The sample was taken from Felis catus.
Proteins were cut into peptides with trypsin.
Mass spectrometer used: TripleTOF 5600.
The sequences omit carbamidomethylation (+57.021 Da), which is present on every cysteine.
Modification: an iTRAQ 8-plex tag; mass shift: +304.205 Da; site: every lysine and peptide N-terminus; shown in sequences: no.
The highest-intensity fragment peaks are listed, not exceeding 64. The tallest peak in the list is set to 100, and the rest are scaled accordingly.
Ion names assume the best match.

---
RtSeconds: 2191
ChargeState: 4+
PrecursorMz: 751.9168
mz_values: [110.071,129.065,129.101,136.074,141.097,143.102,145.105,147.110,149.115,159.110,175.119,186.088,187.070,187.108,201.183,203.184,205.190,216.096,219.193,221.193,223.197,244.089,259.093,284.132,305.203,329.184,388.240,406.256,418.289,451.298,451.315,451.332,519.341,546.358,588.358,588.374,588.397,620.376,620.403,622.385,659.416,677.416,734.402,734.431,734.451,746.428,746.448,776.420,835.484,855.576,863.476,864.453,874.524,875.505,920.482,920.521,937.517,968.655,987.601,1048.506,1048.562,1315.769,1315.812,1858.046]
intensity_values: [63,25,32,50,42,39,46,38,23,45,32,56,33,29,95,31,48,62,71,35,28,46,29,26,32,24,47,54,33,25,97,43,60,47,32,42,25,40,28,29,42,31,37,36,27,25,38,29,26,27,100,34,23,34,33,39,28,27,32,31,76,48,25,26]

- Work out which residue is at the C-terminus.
  Lysine (K)

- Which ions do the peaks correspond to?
  110.071 (imm H), 216.096 (int(TGG)), 329.184 (int(ISQ)), 406.256 (b1+), 451.315 (y1+), 519.341 (b2+), 588.374 (y2+), 620.403 (b3+), 659.416 (y3+), 677.416 (b4+), 734.431 (b5+), 746.448 (y4+), 835.484 (a6+), 863.476 (b6+), 920.482 (b7+), 920.521 (y14-H2O++), 987.601 (y6+), 1048.562 (b8+), 1315.769 (y9+), 1858.046 (y14+)

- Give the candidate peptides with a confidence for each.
  1. TLTGGEGQVSVENISQLLQSAHK (confidence 0.99)

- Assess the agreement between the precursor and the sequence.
  With a calculated m/z of 751.9185, the error comes to -2.3 ppm.

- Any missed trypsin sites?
  Missed cleavages: none.